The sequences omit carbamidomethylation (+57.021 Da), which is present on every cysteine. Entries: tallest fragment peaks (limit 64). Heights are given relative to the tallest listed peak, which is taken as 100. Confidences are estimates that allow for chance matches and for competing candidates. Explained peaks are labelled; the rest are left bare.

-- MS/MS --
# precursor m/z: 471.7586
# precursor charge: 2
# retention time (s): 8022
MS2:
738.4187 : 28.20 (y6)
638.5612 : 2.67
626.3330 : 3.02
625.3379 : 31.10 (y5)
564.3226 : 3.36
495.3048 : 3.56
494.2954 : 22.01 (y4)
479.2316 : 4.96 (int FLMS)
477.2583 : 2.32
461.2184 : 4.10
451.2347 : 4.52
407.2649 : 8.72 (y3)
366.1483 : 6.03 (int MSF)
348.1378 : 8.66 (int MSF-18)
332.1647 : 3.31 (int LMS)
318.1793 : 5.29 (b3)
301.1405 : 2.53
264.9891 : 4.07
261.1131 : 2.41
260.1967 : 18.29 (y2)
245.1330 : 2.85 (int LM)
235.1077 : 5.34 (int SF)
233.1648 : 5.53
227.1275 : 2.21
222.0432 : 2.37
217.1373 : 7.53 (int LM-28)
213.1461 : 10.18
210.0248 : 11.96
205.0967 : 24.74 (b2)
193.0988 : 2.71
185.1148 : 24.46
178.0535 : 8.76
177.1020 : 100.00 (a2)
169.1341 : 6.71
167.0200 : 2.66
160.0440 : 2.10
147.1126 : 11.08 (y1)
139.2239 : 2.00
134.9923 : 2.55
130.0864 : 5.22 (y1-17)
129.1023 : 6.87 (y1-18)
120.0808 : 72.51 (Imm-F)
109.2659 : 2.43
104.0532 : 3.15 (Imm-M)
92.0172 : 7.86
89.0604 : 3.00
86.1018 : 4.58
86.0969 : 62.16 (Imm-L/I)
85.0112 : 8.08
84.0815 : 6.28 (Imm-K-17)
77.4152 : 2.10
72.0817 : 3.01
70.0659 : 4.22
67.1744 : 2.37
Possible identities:
1. GFLMSFLK 0.99
PTMs: none; Calculated monoisotopic mass: 941.5045 Da; Error: -1.9 ppm; Explained intensity: 74%; Bonds covered: 6 of 7; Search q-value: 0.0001; Protein: Centriole and centriolar satellite protein OFD1 (Ofd1, Q80Z25); Protein's organism: Mus musculus; Observed mass: 941.503 Da; Residues the ladder does not order: G1-F2

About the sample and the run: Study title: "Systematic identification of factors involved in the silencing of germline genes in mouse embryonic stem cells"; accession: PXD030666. Sample from Mus musculus. The sample: material: embryonic stem cells; genotype: Usp7 knockout; treatment: anti-USP7 immunoprecipitation; extract: USP7 immunoprecipitate. Digest: trypsin. The instrument in this experiment was Q Exactive Plus.